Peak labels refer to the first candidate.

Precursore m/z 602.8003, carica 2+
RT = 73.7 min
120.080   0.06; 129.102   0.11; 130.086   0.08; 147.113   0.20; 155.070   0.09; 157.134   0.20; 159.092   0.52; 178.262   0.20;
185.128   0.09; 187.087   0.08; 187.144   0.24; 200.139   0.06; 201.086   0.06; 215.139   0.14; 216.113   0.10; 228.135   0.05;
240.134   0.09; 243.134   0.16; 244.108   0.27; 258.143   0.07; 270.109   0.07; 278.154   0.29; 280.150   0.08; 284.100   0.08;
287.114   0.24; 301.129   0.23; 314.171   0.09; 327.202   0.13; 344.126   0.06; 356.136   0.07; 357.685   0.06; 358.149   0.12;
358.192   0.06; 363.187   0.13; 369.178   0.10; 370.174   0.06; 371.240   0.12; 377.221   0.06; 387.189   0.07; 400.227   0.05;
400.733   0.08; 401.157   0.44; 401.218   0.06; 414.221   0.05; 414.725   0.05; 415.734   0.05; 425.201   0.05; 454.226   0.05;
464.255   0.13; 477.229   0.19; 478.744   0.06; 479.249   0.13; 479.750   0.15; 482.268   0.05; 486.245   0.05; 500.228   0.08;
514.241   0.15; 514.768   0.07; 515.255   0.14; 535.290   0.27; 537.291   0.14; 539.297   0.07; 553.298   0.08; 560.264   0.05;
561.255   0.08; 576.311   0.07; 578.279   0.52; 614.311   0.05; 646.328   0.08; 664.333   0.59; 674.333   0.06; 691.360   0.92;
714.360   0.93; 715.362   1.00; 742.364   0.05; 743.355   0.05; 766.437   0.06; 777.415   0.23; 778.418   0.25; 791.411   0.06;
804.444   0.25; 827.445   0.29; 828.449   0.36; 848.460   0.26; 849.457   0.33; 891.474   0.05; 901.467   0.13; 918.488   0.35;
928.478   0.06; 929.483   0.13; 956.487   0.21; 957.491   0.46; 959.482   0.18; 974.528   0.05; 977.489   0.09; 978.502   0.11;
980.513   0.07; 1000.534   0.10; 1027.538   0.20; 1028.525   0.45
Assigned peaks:
mz,ion
147.113,y1
363.187,y3
477.229,y4
578.279,y5
691.360,y6
804.444,y7
918.488,y8
287.114,b2
401.157,b3
514.241,b4
129.102,y1-H2O
130.086,y1-NH3
258.143,y2-H2O
560.264,y5-H2O
561.255,y5-NH3
674.333,y6-NH3
901.467,y8-NH3
486.245,a4
159.092,immonium W
Best candidate: [Carbamyl]-GWNILTNSEK (85%); something else (15%)
Explained intensity: 27%; Protein: NADH-ubiquinone oxidoreductase 75 kDa subunit, mitochondrial (Ndufs1, Q91VD9); Location: 99-108; Taxon: Mus musculus; Precursor neutral mass: 1203.586 Da; Residues the ladder does not order: G1-W2, S8-E9

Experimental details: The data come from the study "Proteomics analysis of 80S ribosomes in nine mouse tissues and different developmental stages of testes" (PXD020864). The sample was taken from Mus musculus. Experimental condition: material: kidney; time: adult; extract: 80S ribosome (monosome) proteins. Proteins were proteolysed with trypsin. The spectra come from Orbitrap Fusion Lumos, and fragmentation was by HCD.